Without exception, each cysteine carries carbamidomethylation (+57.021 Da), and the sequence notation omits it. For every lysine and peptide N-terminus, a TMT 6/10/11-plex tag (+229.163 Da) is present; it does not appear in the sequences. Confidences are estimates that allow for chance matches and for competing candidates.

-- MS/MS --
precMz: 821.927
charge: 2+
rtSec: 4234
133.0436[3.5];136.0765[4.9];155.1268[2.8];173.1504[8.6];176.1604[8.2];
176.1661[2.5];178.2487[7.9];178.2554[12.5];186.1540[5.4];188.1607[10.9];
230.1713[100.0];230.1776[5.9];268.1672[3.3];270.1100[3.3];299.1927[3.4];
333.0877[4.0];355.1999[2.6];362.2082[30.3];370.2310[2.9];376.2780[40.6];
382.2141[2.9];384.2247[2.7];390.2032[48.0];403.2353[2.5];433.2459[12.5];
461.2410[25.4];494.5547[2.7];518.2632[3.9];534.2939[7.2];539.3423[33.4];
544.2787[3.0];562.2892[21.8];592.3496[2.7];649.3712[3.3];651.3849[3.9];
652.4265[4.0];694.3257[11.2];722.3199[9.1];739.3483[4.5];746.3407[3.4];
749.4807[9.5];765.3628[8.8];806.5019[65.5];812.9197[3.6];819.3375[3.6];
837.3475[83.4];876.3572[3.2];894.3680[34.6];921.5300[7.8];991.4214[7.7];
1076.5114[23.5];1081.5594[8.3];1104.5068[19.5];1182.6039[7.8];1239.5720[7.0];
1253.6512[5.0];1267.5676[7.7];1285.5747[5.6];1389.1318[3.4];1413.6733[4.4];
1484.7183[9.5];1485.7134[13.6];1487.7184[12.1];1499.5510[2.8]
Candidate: CATCDGPLYK, 0.99
Calculated mass: 1641.8260 Da
Explained intensity: 80%
Backbone bonds with an ion: 9 of 9
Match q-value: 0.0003
Protein match: Thioredoxin-disulfide reductase (Dhaf_2475, B8FU89)
Protein positions: 137-146
Taxon: Desulfitobacterium hafniense
Cleavage: one end was not made by the enzyme
Order taken from the database: none
Fragment ions: C(cam) immonium at 133.0436, Y immonium at 136.0765, whole tag at 230.1713, internal-GPL at 268.1672, internal-DGP at 270.1100, internal-CDG at 333.0877, a(1) at 362.2082, y(1) at 376.2780, b(1) at 390.2032, a(2) at 433.2459, b(2) at 461.2410, a(3) at 534.2939, y(2) at 539.3423, b(3)-H2O at 544.2787, b(3) at 562.2892, y(3) at 652.4265, a(4) at 694.3257, b(4) at 722.3199, y(4) at 749.4807, y(5) at 806.5019, p-H2O 2+ at 812.9197, b(5)-H2O at 819.3375, b(5) at 837.3475, b(6)-H2O at 876.3572, b(6) at 894.3680, y(6) at 921.5300, b(7) at 991.4214, a(8) at 1076.5114, y(7) at 1081.5594, b(8) at 1104.5068, y(8) at 1182.6039, a(9) at 1239.5720, y(9) at 1253.6512, b(9) at 1267.5676

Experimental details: Species sampled: Desulfitobacterium hafniense DCB-2. Conditions of this sample: strain: DCB-2; material: cells; extract: OFF-Gel peptide fraction; fraction: 07. The proteins underwent trypsin digestion. Acquisition details: instrument Orbitrap Fusion Lumos, fragmentation HCD.